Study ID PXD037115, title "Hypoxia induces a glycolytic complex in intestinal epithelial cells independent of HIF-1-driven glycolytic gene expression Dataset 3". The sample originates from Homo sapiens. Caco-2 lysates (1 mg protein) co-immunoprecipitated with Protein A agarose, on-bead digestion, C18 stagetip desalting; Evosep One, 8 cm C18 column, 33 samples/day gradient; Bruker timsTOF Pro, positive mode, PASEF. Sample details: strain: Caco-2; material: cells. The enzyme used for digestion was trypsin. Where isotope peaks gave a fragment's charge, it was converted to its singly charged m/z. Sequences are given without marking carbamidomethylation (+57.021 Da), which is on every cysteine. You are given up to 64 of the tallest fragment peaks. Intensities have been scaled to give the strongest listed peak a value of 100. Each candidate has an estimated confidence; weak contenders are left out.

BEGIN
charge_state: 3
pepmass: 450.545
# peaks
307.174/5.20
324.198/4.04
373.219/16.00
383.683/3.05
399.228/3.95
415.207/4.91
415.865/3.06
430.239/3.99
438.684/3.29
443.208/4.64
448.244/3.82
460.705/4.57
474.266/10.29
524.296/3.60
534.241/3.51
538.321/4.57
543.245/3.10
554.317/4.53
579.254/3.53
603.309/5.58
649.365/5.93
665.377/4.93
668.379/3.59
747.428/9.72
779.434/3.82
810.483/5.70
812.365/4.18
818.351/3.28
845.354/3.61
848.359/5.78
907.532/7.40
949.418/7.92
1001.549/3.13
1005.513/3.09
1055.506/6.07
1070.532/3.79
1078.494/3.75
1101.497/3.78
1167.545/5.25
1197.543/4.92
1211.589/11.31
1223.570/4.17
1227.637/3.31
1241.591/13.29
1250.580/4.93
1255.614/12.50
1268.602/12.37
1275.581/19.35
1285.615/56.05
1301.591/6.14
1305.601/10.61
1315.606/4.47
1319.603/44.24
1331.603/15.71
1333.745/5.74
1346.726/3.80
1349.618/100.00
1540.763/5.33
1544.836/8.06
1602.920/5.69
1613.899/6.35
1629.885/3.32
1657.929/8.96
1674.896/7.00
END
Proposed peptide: RM[+15.9949]QEWETTPR, probability 85%
Modified residues: oxidation on M2; Chemical formula: C56H88N18O19S; Calculated mass: 1348.6194 Da; Share of listed intensity explained: 26%; Cleavages seen: 3 of 9; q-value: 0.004; Protein: FYVE, RhoGEF and PH domain-containing protein 4 (FGD4, Q96M96); Protein positions: 275-284; Taxon: Homo sapiens; Neutral mass: 1348.613 Da; Stretches of unproven order: R1-W5, T8-R10
Annotated peaks: y3 at 373.219 | b6^2 at 438.684 | y4 at 474.266 | b4-18 at 543.245 | b9-18^2 at 579.254 | y5 at 603.309 | b6-64 at 812.365 | precursor at 1349.618